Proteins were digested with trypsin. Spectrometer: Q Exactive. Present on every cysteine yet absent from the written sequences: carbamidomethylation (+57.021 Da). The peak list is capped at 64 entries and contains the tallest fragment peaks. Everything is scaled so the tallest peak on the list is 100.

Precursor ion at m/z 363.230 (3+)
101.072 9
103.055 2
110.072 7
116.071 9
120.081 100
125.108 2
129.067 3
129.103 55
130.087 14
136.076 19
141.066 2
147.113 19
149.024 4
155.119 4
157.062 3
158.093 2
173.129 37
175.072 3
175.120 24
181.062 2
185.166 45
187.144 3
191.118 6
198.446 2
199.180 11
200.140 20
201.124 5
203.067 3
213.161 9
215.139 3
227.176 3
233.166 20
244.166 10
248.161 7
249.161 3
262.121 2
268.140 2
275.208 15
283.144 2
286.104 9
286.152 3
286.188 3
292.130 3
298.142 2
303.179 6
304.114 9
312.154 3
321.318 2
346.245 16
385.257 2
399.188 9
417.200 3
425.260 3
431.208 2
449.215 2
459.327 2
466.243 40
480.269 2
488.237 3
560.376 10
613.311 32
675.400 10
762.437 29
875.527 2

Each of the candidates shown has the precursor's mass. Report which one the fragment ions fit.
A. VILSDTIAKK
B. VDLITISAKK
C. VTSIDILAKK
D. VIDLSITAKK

Pick A, VILSDTIAKK.

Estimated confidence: very strong
Identified fragments:
y1	147.113
y2	275.208
y3	346.245
y4	459.327
y5	560.376
y6	675.400
y7	762.437
y8	875.527
b2	213.161
y1-H2O	129.103
y1-NH3	130.087
a2	185.166
int SDT-H2O	286.104
int SDT	304.114
int LSDT	417.200